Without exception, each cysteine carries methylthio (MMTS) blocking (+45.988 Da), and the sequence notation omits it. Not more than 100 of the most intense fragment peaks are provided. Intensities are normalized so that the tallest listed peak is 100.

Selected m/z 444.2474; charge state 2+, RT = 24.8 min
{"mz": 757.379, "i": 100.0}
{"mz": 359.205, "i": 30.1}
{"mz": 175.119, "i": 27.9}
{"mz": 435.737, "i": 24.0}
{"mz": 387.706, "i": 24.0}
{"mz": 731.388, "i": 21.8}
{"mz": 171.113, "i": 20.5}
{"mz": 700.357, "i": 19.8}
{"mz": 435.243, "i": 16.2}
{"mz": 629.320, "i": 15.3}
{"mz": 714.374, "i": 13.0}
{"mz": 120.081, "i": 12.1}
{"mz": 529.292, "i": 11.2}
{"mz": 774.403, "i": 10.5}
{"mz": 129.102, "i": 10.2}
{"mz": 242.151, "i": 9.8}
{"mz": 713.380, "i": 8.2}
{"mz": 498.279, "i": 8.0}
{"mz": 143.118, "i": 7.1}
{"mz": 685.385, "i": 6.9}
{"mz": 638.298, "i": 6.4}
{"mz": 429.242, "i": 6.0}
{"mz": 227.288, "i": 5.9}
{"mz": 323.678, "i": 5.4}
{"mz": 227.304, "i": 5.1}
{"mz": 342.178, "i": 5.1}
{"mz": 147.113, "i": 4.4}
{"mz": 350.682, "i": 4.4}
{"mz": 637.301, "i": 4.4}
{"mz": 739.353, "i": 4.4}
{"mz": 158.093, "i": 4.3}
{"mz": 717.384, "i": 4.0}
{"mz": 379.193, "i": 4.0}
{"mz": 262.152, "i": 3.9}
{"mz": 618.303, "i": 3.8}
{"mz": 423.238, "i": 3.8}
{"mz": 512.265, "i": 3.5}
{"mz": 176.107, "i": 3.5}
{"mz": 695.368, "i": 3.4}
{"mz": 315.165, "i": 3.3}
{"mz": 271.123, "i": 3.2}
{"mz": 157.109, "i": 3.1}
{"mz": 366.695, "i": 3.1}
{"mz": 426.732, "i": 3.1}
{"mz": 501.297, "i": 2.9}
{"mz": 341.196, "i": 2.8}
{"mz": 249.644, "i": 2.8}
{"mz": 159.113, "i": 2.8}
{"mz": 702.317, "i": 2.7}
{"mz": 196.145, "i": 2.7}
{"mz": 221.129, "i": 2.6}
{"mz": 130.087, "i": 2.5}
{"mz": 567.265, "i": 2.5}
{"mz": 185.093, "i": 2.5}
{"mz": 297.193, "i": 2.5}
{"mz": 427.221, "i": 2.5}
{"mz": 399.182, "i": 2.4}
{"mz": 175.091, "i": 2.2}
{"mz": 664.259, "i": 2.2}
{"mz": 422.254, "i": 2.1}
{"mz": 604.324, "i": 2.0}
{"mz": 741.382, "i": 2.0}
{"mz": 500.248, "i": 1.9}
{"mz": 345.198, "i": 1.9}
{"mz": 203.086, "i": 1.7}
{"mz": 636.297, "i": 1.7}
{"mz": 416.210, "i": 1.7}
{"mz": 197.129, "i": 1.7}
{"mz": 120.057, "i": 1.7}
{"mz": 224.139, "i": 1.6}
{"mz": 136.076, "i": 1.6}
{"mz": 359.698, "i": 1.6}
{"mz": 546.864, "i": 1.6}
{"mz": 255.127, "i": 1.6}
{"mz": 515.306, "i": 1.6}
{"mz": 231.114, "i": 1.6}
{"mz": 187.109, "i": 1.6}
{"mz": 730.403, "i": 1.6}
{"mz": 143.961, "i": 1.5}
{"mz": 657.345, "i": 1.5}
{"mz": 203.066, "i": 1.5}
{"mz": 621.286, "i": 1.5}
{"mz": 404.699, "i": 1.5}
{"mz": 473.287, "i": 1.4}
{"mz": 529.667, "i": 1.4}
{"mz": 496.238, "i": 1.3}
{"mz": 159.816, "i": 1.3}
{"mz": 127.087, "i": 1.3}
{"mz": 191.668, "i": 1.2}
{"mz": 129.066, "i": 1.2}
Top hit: IGAMRPSR (prob. 0.99)
Modified residues: none | Elemental formula: C36H66N14O10S | Calculated monoisotopic mass: 886.4807 Da | Matched intensity: 69% | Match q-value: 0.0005
Fragment ions:
m/z 175.119: y1+
m/z 262.152: y2+
m/z 359.205: y3+
m/z 515.306: y4+
m/z 323.678: y5++
m/z 717.384: y6+
m/z 774.403: y7+
m/z 387.706: y7++
m/z 171.113: b2+
m/z 242.151: b3+
m/z 529.292: b5+
m/z 713.380: b7+
m/z 157.109: y1-H2O+
m/z 158.093: y1-NH3+
m/z 341.196: y3-H2O+
m/z 342.178: y3-NH3+
m/z 498.279: y4-NH3+
m/z 249.644: y4-NH3++
m/z 629.320: y5-NH3+
m/z 315.165: y5-NH3++
m/z 700.357: y6-NH3+
m/z 350.682: y6-NH3++
m/z 757.379: y7-NH3+
m/z 379.193: y7-NH3++
m/z 224.139: b3-H2O+
m/z 512.265: b5-NH3+
m/z 695.368: b7-H2O+
m/z 143.118: a2+
m/z 501.297: a5+
m/z 685.385: a7+
m/z 435.243: prec-H2O++
m/z 435.737: prec-NH3++
m/z 129.066: internal GA
m/z 175.091: internal AM-CO
m/z 185.093: internal PS
m/z 203.086: internal AM
m/z 416.210: internal GAMR

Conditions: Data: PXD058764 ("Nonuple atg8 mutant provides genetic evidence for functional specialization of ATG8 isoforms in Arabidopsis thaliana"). Sample from Arabidopsis thaliana. Sample conditions: strain: Col-0; material: seedlings, 7-day-old; extract: streptavidin pull-down of biotinylated proteins, on-bead trypsin digest. The proteins were cleaved with trypsin. The instrument in this experiment was Orbitrap Exploris 480; ions were fragmented by HCD.